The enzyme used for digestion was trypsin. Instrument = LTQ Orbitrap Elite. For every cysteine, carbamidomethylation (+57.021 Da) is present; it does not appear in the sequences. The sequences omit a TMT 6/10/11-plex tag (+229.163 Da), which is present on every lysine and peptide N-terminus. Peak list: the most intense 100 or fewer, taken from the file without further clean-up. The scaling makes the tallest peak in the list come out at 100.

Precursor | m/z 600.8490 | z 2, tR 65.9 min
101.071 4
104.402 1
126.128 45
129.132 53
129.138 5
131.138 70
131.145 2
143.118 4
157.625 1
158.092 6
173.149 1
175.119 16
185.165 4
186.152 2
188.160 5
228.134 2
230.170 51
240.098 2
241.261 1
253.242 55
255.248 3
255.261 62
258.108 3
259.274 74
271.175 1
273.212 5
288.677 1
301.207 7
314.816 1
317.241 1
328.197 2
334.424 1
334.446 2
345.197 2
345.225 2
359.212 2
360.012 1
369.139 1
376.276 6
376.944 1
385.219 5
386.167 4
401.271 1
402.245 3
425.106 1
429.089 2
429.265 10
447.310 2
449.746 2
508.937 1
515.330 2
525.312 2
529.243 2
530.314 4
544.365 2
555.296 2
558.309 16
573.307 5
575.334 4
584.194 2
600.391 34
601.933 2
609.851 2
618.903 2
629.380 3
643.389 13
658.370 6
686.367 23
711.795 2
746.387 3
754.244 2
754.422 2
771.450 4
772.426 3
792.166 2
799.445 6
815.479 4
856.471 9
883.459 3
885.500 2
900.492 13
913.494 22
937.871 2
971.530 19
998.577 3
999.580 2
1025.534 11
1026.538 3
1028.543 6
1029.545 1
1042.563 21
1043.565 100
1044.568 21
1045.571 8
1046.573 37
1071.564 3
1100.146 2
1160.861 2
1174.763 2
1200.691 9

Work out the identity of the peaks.
175.119: y1, 345.225: y3, 402.245: y4, 515.330: y5, 643.389: y6, 772.426: y7, 900.492: y8, 301.207: b1, 429.265: b2, 558.309: b3, 686.367: b4, 799.445: b5, 856.471: b6, 913.494: b7, 158.092: y1-NH3, 271.175: y2-NH3, 328.197: y3-NH3, 385.219: y4-NH3, 754.422: y7-H2O, 883.459: y8-NH3, 273.212: a1, 401.271: a2, 530.314: a3, 658.370: a4, 771.450: a5, 885.500: a7, 1200.691: precursor, 228.134: LGG internal, 386.167: QEQ internal, 101.071: immonium Q, 230.170: intact tag, 126.128: reporter, 129.132: reporter, 129.138: reporter, 131.138: reporter, 131.145: reporter

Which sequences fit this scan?
AQEQLGGIR
How sure: 99%
Next best: n/a

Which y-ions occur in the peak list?
y1, y3, y4, y5, y6, y7 and y8.

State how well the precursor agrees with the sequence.
From the calculated m/z, 600.8485, an error of +0.8 ppm follows.